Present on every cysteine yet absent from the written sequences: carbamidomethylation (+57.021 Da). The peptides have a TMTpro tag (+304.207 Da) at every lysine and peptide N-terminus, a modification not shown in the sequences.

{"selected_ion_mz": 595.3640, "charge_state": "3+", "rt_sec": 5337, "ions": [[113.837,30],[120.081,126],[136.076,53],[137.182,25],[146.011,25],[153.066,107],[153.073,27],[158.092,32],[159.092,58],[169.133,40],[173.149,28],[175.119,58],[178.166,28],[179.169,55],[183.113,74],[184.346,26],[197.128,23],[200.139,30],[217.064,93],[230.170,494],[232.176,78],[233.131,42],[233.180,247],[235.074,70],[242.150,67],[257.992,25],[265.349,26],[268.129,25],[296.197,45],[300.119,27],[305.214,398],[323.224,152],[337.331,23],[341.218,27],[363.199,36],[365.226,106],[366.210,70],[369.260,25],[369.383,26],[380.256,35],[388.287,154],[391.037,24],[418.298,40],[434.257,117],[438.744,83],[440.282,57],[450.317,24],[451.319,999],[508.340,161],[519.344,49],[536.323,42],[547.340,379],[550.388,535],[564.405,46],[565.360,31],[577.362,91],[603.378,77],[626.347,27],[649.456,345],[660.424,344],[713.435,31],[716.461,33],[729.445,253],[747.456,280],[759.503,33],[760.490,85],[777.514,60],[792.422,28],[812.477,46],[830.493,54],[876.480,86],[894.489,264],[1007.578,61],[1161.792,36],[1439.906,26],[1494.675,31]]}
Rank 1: ELISM(ox)IQVVK
Reliability: 0.99
Modified residues: oxidation on M5; Formula: C68[13C]14H144N14[15N]4O22S; Calculated mass: 1783.0774 Da; Error: -4.1 ppm; Explained intensity: 57%; Bonds covered: 9 of 9; From protein: Receptor-type tyrosine-protein phosphatase C (PTPRC, P08575); Taxon: Homo sapiens; Order taken from the database: none
Assignments: {"217.06": "internal SM(ox)-18", "235.07": "internal SM(ox)", "242.15": "internal IQ", "305.21": "cleaved tag", "341.22": "internal IQV", "434.26": "b1", "451.32": "y1", "519.34": "a2", "547.34": "b2", "550.39": "y2", "649.46": "y3", "660.42": "b3", "729.45": "b4-18", "747.46": "b4", "759.50": "y4-18", "760.49": "y4-17", "777.51": "y4", "830.49": "b5-64", "876.48": "b5-18", "894.49": "b5", "1007.58": "b6"}

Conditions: organism=Homo sapiens. Proteins were cut into peptides with trypsin. Acquisition details: instrument Orbitrap Exploris 480, fragmentation HCD.